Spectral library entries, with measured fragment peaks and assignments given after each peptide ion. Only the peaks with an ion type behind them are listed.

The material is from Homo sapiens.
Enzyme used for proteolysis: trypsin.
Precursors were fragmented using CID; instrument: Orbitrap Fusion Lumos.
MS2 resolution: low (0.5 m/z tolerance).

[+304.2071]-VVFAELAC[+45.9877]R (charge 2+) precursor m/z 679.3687
1183.62: 11% <b(8)>
1034.61: 32% <b(7)>
964.49: 8% <b(6) isotope>
963.52: 29% <b(6)>
955.46: 27% <y(8) isotope>
954.45: 100% <y(8)>
855.38: 37% <y(7)>
851.41: 16% <b(5) isotope>
850.46: 86% <b(5)>
721.48: 18% <b(4)>
708.34: 13% <y(6)>
670.32: 10% <precursor-H2O++>
650.41: 19% <b(3)>
509.17: 10% <y(4) isotope>
508.22: 73% <y(4)>
503.36: 35% <b(2)>
404.27: 68% <b(1)>
376.28: 21% <a(1)>
307.08: 8% <y(2)-NH3>
Match probability: 0.99

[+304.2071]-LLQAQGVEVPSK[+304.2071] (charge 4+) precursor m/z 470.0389
660.43: 19% <b(3) isotope>
659.45: 38% <b(3)>
635.42: 15% <y(3)>
622.03: 87% <b(9)++>
617.38: 23% <y(3)-H2O>
610.08: 30% <y(9)++>
574.23: 17% <y(8)++>
572.45: 39% <b(8)++>
538.31: 10% <y(2)>
531.36: 24% <b(2)>
510.38: 20% <y(7)++>
508.01: 35% <b(7)++>
458.45: 52% <b(6)++>
451.32: 20% <y(1)>
418.29: 15% <b(1)>
318.29: 100% <y(3)++>
Match probability: 0.99

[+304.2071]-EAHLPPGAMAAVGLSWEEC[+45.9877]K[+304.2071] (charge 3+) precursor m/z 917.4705
1301.60: 28% <y(8)>
1076.20: 63% <b(18)++>
1055.42: 33% <y(17)++>
1011.56: 48% <b(17)++>
998.59: 100% <y(16)++>
845.08: 32% <b(15)-H2O++>
810.35: 29% <b(14)++>
755.36: 66% <b(4)>
729.46: 23% <y(3)>
725.50: 100% <b(12)++>
676.17: 46% <b(11)++>
605.21: 32% <b(9)++>
600.25: 32% <y(2)>
451.35: 37% <y(1)>
Match probability: 0.99

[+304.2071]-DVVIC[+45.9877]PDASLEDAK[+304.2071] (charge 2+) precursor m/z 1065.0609
1607.71: 24% <b(12)>
1511.74: 29% <y(11)>
1493.74: 20% <y(11)-H2O>
1398.62: 60% <y(10)>
1251.62: 25% <b(9) isotope>
1250.61: 100% <b(9)>
1249.65: 71% <y(9)>
1092.53: 35% <b(7)>
1038.58: 46% <y(7) isotope>
1037.51: 57% <y(7)>
966.54: 18% <y(6)>
880.38: 61% <b(5)>
732.44: 47% <b(4) isotope>
731.46: 77% <b(4)>
637.28: 25% <y(3)>
619.29: 35% <b(3) isotope>
618.30: 75% <b(3)>
522.39: 67% <y(2)>
519.29: 37% <b(2)>
451.28: 26% <y(1)>
420.27: 46% <b(1)>
Match probability: 0.99